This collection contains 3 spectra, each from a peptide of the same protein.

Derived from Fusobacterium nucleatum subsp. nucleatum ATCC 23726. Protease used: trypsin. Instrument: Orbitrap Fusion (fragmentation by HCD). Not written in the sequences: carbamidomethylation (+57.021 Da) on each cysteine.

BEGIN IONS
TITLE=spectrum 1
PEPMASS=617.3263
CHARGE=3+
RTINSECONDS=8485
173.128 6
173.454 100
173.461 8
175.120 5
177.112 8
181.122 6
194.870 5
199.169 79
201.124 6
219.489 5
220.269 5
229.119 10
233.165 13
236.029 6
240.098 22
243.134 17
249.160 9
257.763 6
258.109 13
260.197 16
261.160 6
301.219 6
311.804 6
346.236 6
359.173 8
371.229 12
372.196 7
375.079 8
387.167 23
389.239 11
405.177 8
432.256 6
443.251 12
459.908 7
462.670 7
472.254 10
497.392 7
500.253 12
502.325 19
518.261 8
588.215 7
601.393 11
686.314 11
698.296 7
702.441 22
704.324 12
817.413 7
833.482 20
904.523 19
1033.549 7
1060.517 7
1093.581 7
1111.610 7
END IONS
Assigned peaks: 240.098 b2-H2O | 258.109 b2 | 260.197 y2 | 371.229 y3-H2O | 387.167 b3-H2O | 389.239 y3 | 405.177 b3 | 443.251 int(TVLE) | 500.253 b4-H2O | 502.325 y4 | 518.261 b4 | 601.393 y5 | 686.314 b6-H2O | 702.441 y6 | 704.324 b6 | 817.413 b7 | 833.482 y7 | 904.523 y8
Rank 1: EQFIADLEAMTVLELK (prob. 0.99)

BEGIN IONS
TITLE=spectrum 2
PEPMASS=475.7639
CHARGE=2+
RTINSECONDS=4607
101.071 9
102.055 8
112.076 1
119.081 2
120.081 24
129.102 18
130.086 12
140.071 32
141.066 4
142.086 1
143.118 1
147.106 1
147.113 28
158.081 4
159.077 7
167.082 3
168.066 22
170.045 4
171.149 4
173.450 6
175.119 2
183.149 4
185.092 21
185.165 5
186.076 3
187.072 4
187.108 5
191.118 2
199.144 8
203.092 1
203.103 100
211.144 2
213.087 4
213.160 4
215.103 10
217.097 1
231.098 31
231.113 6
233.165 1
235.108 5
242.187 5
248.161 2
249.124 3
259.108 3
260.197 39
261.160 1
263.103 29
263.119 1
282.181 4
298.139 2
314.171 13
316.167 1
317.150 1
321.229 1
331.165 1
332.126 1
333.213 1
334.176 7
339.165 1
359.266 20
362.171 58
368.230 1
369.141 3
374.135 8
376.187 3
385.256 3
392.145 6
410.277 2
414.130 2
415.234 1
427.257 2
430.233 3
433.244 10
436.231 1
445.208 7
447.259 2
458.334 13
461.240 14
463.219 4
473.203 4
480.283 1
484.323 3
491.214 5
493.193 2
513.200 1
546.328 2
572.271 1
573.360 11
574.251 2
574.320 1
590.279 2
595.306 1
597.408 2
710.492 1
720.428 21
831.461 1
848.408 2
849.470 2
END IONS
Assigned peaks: 102.055 immonium E | 120.081 immonium F | 129.102 y1-H2O | 130.086 y1-NH3 | 147.113 y1 | 171.149 int(VV-CO) | 185.165 int(VL-CO) | 187.108 int(DV-CO) | 199.144 int(VV) | 203.103 a2 | 213.087 b2-H2O | 213.160 int(VL) | 215.103 int(DV) | 231.098 b2 | 235.108 int(FD-CO) | 242.187 y2-H2O | 260.197 y2 | 263.103 int(FD) | 314.171 int(DVV) | 359.266 y3 | 362.171 int(FDV) | 374.135 int(EFD-H2O) | 392.145 int(EFD) | 427.257 int(DVVL) | 458.334 y4 | 461.240 int(FDVV) | 491.214 int(EFDV) | 493.193 b4 | 573.360 y5 | 574.251 b5-H2O | 720.428 y6 | 831.461 y7-H2O | 849.470 y7
Rank 1: TEFDVVLK (prob. 0.99)

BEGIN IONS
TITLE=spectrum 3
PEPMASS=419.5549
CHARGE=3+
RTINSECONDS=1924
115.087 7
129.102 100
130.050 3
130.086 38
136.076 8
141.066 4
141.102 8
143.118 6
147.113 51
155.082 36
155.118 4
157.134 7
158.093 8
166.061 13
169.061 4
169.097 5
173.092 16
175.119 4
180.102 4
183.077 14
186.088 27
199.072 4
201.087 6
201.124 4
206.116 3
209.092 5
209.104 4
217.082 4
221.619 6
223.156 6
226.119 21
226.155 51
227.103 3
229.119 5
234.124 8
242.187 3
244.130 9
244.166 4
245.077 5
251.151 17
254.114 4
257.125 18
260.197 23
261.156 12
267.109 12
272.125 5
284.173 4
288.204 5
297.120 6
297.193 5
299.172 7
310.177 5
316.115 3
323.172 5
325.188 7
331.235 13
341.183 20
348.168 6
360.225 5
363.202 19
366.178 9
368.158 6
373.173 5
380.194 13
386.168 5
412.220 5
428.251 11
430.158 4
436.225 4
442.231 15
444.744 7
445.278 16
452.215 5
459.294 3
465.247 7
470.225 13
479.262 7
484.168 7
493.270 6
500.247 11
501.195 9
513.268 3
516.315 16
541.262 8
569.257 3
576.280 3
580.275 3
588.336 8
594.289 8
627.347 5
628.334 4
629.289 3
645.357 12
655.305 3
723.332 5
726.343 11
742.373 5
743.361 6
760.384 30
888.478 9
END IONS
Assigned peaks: 129.102 y1-H2O | 130.086 y1-NH3 | 147.113 y1 | 173.092 a2 | 183.077 b2-H2O | 201.087 b2 | 242.187 y2-H2O | 244.130 a3 | 254.114 b3-H2O | 257.125 int(ANA) | 260.197 y2 | 272.125 b3 | 297.193 int(APK) | 299.172 int(NAI) | 316.115 int(DEA) | 331.235 y3 | 341.183 int(PKD) | 373.173 int(KDE) | 386.168 int(EANA) | 412.220 int(APKD) | 428.251 y4-NH3 | 430.158 int(DEAN) | 444.744 y8++ | 445.278 y4 | 470.225 int(PKDE) | 479.262 b5-H2O | 493.270 y9++ | 516.315 y5 | 541.262 int(PKDEA) | 594.289 b6-H2O | 627.347 y6-H2O | 628.334 y6-NH3 | 645.357 y6 | 655.305 int(PKDEAN) | 723.332 b7-H2O | 742.373 y7-H2O | 743.361 y7-NH3 | 760.384 y7 | 888.478 y8
Rank 1: EAAPKDEANAIK (prob. 0.99)

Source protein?
Large ribosomal subunit protein bL12 (rplL, Q8RHI5).

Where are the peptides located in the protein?
EQFIADLEAMTVLELK (6-21), TEFDVVLK (55-62), EAAPKDEANAIK (98-109).

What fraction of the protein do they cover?
36 of the 122 residues, or 30%.